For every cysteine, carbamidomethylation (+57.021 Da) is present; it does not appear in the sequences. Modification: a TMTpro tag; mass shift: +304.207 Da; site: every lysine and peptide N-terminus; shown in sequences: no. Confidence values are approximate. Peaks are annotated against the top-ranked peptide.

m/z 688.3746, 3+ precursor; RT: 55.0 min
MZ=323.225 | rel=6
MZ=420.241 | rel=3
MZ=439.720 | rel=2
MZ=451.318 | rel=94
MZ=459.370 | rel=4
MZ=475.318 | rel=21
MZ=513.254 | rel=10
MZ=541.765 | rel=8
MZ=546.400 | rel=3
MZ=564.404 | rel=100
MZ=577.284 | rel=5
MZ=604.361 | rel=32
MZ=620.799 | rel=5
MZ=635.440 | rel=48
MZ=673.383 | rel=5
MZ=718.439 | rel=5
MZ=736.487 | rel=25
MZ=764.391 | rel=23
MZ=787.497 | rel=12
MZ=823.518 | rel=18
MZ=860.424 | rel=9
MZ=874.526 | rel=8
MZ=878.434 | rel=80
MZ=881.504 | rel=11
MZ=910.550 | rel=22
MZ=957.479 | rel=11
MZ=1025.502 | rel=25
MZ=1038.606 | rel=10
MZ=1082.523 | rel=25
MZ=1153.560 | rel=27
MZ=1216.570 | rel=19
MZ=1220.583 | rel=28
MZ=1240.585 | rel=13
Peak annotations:
| m/z | ion |
|---|---|
| 564.40 | y2 |
| 451.32 | y1 |
| 878.43 | b5 |
| 635.44 | y3 |
| 604.36 | b3 |
| 1153.56 | b8 |
| 736.49 | y4 |
| 1082.52 | b7 |
| 1025.50 | b6 |
| 764.39 | b4 |
| 910.55 | y6 |
| 475.32 | b2 |
| 823.52 | y5 |
| 1240.59 | b9 |
| 1038.61 | y8 |
| 860.42 | b5-H2O |
Top candidate: GLECNFGASSTALK
Confidence: very strong, 99%
Theoretical neutral mass: 2062.1014 Da | Precursor error: +0.3 ppm | Share of listed intensity explained: 80% | Source protein: CCN family member 1 (CCN1, O00622) | Location: 75-88 | Species: Homo sapiens

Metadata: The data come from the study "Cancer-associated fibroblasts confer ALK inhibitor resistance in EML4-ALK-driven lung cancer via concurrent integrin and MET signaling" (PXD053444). Organism: Homo sapiens. Sample conditions: run type: fraction series; extract: whole proteome (no phospho-enrichment); tmt channels: vehicle (DMSO) or ALK inhibitor (AL1), monoculture or coculture with fibroblasts, 4 replicates each; fraction: 17. Protease for the digest: trypsin. MS instrument: Q Exactive.